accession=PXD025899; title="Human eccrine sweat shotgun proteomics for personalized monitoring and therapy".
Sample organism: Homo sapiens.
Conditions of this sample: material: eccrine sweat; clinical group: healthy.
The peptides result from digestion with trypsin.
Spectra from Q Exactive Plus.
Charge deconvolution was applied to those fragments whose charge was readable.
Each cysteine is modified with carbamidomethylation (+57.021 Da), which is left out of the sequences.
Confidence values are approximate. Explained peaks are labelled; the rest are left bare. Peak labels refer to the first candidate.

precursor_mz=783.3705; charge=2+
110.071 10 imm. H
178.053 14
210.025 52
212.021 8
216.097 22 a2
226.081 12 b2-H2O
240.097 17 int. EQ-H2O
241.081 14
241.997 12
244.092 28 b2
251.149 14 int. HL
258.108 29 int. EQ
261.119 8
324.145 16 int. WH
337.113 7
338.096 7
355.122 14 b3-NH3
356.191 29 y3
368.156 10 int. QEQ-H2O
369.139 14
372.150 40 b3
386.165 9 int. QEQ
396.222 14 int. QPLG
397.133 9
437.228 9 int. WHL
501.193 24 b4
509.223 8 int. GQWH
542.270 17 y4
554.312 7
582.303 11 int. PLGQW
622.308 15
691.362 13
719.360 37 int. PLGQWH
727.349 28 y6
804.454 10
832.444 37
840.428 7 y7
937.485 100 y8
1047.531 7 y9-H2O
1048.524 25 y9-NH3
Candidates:
- NEQEQPLGQWHLS (high)
Formula: C68H100N20O23
Cleavages seen: 8 of 12
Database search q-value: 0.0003
Protein match: Sulfhydryl oxidase 1 (QSOX1, O00391)
Protein positions: 631-643
Taxon: Homo sapiens